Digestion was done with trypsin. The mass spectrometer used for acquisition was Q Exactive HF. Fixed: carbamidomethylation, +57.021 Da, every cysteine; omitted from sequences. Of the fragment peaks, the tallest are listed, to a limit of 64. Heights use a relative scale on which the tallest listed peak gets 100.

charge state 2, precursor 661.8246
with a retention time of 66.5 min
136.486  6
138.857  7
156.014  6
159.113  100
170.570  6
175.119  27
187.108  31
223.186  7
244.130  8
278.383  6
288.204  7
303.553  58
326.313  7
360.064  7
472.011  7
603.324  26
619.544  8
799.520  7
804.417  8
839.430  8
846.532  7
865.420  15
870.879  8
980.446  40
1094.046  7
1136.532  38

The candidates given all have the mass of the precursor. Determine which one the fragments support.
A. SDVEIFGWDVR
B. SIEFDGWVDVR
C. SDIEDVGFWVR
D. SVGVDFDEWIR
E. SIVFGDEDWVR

D.

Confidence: secure, 99%
Ions assigned: 175.119 y1; 288.204 y2; 603.324 y4; 865.420 y6; 980.446 y7; 1136.532 y9; 187.108 b2; 244.130 b3; 159.113 a2